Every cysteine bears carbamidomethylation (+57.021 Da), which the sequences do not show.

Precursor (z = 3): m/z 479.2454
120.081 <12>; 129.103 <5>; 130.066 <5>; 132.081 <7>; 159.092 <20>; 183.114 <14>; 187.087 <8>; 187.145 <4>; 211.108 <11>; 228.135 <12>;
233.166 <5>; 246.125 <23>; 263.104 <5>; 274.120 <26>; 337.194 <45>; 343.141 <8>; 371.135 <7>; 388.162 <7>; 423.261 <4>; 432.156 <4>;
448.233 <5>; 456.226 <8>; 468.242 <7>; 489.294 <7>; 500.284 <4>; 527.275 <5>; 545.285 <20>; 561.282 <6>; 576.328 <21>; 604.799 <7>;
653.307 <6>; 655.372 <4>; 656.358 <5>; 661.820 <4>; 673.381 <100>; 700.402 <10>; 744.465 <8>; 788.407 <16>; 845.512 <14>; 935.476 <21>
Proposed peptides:
1) LNSWFDPSWRK | 0.99
Mods: none
Monoisotopic mass: 1434.7044 Da
Error: +6.9 ppm
Intensity explained: 74%
Bond coverage: 8 of 10
Species: Homo sapiens
Observed mass: 1434.714 Da
Order taken from the database: W9-K11
Peak assignments:
mz,ion
489.29,y3
576.33,y4
673.38,y5
337.19,y5++
788.41,y6
935.48,y7
468.24,y7++
561.28,y8++
604.80,y9++
661.82,y10++
228.14,b2
129.10,y1-H2O
655.37,y5-H2O
656.36,y5-NH3
653.31,y10-NH3++
211.11,b2-NH3
246.13,int SW-CO
263.10,int FD
274.12,int SW
388.16,int NSW
527.28,int PSWR
120.08,immonium F
159.09,immonium W

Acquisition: The biological source of the sample is Homo sapiens. Peptides were produced with trypsin as the protease. Fragmentation by HCD.